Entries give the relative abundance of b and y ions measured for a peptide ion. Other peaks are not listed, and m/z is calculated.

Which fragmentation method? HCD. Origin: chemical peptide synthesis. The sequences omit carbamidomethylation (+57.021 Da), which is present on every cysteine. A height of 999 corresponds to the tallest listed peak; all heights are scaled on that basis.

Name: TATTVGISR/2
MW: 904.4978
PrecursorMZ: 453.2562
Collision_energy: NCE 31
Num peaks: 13
173.092 702 b(2)
175.119 999 y(1)
262.151 292 y(2)
274.140 93 b(3)
316.690 24 y(6)++
375.187 32 b(4)
375.235 369 y(3)
432.257 991 y(4)
531.325 599 y(5)
632.373 512 y(6)
644.361 25 b(7)
733.420 930 y(7)
804.457 97 y(8)

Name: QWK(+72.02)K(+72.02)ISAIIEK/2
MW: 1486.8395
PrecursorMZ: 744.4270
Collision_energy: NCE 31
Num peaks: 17
147.113 999 y(1)
276.155 698 y(2)
389.239 511 y(3)
502.324 245 y(4)
515.261 625 b(3)
573.361 21 y(5)
587.358 75 y(9)++
606.853 32 b(9)++
660.393 944 y(6)
680.398 279 y(10)++
715.377 102 b(4)
773.477 609 y(7)
828.461 81 b(5)
973.593 850 y(8)
1099.615 36 b(8)
1173.709 413 y(9)
1359.788 46 y(10)

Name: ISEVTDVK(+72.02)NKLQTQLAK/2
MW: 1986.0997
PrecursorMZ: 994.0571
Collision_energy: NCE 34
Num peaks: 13
147.113 99 y(1)
201.123 77 b(2)
218.150 196 y(2)
330.166 172 b(3)
429.234 999 b(4)
530.282 147 b(5)
645.309 126 b(6)
688.399 48 y(6)
729.420 50 y(12)++
744.377 87 b(7)
829.478 53 y(14)++
944.494 62 b(8)
1299.715 113 b(11)

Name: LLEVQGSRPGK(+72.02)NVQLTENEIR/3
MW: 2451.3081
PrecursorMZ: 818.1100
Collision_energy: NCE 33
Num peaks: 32
175.119 147 y(1)
227.175 745 b(2)
288.203 208 y(2)
356.218 469 b(3)
417.246 24 y(3)
455.286 65 b(4)
531.289 139 y(4)
583.345 16 b(5)
660.331 84 y(5)
676.370 16 b(12)++
725.904 15 b(13)++
761.379 288 y(6)
785.415 76 y(13)++
863.466 59 y(14)++
874.463 282 y(7)
883.500 127 b(8)
906.982 119 y(15)++
935.492 899 y(16)++
999.522 999 y(17)++
1002.521 298 y(8)
1037.574 13 b(10)
1049.056 699 y(18)++
1101.590 80 y(9)
1113.577 870 y(19)++
1170.119 97 y(20)++
1215.633 76 y(10)
1237.690 23 b(11)
1351.733 22 b(12)
1450.801 14 b(13)
1472.770 7 y(12)
1569.823 89 y(13)
1578.860 10 b(14)

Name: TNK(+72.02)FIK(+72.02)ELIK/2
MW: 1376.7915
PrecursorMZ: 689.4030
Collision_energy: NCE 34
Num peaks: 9
147.113 999 y(1)
216.098 319 b(2)
260.197 241 y(2)
416.214 302 b(3)
502.324 125 y(4)
702.440 379 y(5)
815.524 228 y(6)
962.592 333 y(7)
1005.525 198 b(7)